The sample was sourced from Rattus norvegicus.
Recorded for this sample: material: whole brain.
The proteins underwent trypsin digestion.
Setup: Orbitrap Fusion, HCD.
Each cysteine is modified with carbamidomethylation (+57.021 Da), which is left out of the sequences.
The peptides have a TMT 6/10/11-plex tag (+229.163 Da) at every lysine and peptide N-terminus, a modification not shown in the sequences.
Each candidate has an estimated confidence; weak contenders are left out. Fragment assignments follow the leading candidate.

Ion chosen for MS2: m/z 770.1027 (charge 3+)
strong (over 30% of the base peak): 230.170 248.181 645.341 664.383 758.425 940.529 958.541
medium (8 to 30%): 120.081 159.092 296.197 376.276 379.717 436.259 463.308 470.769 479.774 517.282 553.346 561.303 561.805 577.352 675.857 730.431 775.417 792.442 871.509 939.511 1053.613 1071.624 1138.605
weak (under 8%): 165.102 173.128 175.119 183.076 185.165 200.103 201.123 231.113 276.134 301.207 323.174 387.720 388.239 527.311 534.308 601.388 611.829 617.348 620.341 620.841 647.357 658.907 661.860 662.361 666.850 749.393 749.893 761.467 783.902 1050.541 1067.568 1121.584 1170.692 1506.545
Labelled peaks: [(120.081, "imm. F"), (173.128, "int(LS-CO)"), (200.103, "int(AQ)"), (201.123, "int(LS)"), (230.170, "whole tag"), (276.134, "int(QF)"), (301.207, "b1"), (376.276, "y1"), (387.720, "y5-H2O++"), (388.239, "b2"), (463.308, "y2"), (517.282, "b3"), (577.352, "y3"), (617.348, "a4"), (645.341, "b4"), (647.357, "y4-NH3"), (664.383, "y4"), (730.431, "a5"), (758.425, "b5"), (775.417, "y5-NH3"), (792.442, "y5"), (871.509, "b6"), (939.511, "y6"), (940.529, "b7-H2O"), (958.541, "b7"), (1050.541, "y7-NH3"), (1053.613, "b8-H2O"), (1067.568, "y7"), (1071.624, "b8"), (1121.584, "y8-NH3"), (1138.605, "y8"), (1170.692, "b9")]
Interpretation: ASEQILSLVAQFQSNSK (99%)
Molecular formula: C96[13C]8H172N24[15N]2O32; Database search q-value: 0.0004; Source protein: Malonyl-CoA decarboxylase, mitochondrial (Mlycd, Q920F5); Protein positions: 475-491; Taxon: Rattus norvegicus; Residues the ladder does not order: none